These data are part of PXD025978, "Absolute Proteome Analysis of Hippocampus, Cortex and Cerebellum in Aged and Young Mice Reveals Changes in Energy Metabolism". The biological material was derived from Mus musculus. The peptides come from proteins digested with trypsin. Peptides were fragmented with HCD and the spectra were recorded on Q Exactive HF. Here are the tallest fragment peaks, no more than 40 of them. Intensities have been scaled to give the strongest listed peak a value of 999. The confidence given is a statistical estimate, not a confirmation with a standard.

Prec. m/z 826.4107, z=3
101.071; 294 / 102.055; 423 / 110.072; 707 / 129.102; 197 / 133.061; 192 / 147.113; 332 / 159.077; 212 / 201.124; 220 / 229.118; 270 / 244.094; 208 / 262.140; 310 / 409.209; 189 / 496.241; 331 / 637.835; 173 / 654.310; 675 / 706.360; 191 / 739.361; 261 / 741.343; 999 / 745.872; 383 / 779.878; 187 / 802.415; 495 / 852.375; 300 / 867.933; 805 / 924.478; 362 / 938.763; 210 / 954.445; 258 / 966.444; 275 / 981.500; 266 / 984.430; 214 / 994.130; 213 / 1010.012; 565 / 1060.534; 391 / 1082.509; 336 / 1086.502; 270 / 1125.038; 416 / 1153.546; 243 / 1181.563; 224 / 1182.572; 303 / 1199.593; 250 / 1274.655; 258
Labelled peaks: 102.055 Imm-E; 110.072 Imm-H; 159.077 TG internal; 201.124 a2; 229.118 b2; 637.835 y11(2+); 745.872 y13(2+); 802.415 y14(2+); 867.933 y15(2+); 924.478 y16(2+); 981.500 y17(2+); 1010.012 y18(2+); 1060.534 y19(2+); 1182.572 y21(2+); 1274.655 y11
Proposed sequence: LDETGNLMISEGHFASETIRTR
Probability: 90%
Alternatives: none
Molecular formula: C104H169N31O37S | Backbone bonds with an ion: 10 of 21 | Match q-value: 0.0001 | Organism: Mus musculus | Order not fixed by the main ion series: S10-E11, G12-R22
Further peaks fit a co-eluting peptide: LSELDDRADALQAGASQFESSAAK, 3+, precursor 827.40. Ions: 147.113 y1; 739.361 y7; 1082.509 y11; 1086.502 b10; 1153.546 y12; 1199.593 b11